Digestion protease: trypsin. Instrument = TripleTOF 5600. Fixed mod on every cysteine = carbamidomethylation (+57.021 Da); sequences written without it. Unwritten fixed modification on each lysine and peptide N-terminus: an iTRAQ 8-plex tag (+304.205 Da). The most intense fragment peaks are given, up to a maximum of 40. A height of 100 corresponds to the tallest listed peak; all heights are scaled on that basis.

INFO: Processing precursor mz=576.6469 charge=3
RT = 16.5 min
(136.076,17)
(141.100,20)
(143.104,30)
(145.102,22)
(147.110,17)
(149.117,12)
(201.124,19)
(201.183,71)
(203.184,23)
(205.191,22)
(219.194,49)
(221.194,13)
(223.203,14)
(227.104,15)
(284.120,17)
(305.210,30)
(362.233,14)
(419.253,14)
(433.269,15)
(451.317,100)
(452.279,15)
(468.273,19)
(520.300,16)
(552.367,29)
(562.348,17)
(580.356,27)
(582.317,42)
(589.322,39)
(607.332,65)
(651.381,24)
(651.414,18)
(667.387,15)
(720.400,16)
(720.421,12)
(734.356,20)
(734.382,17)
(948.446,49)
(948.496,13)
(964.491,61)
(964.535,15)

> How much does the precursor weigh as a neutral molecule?
1726.919 Da, where the mass equals 3 times (m/z − 1.00728).

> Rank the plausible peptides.
GGTSIEDLAEK (99%)

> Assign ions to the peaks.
[(451.317, "y1"), (607.332, "b4"), (964.491, "b7"), (589.322, "b4-H2O"), (305.210, "whole tag"), (580.356, "y2"), (562.348, "y2-H2O"), (520.300, "b3"), (362.233, "b1"), (419.253, "b2"), (720.421, "b5")]

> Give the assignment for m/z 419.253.
The identity of the m/z 419.253 peak is b2: the first 2 residues (GG), charge 1+.

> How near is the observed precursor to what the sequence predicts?
theoretical_mz=576.6594; error=-21.6 ppm.

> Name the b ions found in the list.
b1, b2, b3, b4, b5 and b7.

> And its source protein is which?
Succinate--CoA ligase [ADP-forming] subunit beta, mitochondrial (Ahy_A02g009260, A0A445EGP6), residues 164 to 174; the same sequence is also encoded elsewhere (other genes: 1).